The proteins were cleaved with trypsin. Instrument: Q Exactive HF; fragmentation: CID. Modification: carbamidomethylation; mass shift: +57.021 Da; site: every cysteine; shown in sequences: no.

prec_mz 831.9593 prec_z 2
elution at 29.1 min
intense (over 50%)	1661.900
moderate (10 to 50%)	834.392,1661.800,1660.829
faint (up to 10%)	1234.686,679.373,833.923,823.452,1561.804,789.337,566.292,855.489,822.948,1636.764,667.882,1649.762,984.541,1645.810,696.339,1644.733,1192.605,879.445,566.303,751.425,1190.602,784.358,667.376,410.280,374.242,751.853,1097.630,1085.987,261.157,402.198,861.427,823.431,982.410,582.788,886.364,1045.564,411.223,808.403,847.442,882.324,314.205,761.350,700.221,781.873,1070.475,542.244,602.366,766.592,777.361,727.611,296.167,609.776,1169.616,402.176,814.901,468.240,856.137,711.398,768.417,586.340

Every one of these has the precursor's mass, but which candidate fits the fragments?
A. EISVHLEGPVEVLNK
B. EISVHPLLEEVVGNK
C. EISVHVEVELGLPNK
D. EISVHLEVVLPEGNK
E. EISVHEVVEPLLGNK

Candidate A. Count the b and y ions that match: 10 for A, 5 for B, 6 for C, 8 for D and 5 for E.

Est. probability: 99%
Fragment annotation: y2 261.157; y3 374.242; b4-H2O 411.223; b5 566.292; y12(2+) 667.376; y12(2+) M+1 667.882; b6 679.373; p-H2O(2+) 822.948; p-NH3(2+) 823.452; b8-H2O 847.442; y8 855.489; y9 984.541; y10 1097.630; b11 1190.602; y11 1234.686